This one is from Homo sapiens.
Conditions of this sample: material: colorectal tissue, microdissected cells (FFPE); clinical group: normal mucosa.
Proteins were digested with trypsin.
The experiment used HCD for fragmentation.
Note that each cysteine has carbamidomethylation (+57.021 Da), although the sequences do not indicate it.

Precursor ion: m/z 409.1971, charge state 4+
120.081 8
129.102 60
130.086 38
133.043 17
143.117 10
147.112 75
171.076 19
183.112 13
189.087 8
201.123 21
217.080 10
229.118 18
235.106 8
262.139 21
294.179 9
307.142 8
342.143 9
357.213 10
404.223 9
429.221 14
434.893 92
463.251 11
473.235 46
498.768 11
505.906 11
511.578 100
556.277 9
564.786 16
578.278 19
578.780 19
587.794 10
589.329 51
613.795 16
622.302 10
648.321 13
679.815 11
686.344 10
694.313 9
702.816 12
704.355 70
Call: TDDQRNRLQEACK [0.90]
Modified residues: only the fixed ones; Chemical formula: C63H108N24O25S; Monoisotopic mass: 1632.7638 Da; Precursor mass error: -2.8 ppm; Explained intensity: 49%; Organism: Homo sapiens; Precursor neutral mass: 1632.759 Da; Residues the ladder does not order: Q4-A11
Identified fragments:
147.112	y1
307.142	y2
434.893	y10^3
473.235	y11^3
511.578	y12^3
217.080	b2
129.102	y1-H2O
130.086	y1-NH3
189.087	a2
133.043	imm(C(cam))